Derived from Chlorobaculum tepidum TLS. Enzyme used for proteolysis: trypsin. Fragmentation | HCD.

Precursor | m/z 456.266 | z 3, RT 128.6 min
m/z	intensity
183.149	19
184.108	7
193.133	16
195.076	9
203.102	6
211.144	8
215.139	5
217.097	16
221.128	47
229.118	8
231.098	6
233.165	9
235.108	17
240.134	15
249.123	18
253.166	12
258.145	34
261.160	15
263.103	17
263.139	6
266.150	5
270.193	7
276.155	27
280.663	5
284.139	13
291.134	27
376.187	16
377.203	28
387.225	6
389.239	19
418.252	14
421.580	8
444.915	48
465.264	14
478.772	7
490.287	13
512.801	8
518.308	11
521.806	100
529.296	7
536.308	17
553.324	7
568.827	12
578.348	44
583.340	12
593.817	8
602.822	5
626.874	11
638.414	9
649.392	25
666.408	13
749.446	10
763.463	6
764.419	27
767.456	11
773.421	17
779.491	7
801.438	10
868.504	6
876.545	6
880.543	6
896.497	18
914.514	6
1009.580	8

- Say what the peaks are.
  276.16 y2 +EK, 377.20 y3 +T, 490.29 y4 +L, 773.42 y6 +PW, 465.26 y7(2+) +R, 521.81 y8(2+) +L, 578.35 y9(2+) +L, 626.87 y10(2+) +P, 418.25 y10(3+), 258.15 y2-18, 512.80 y8-18(2+), 195.08 b2-17, 184.11 a2, 553.32 internal LRPW, 763.46 internal PLLRPW

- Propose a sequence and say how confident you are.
  1. NPLLRPWLTEK (confidence 99%)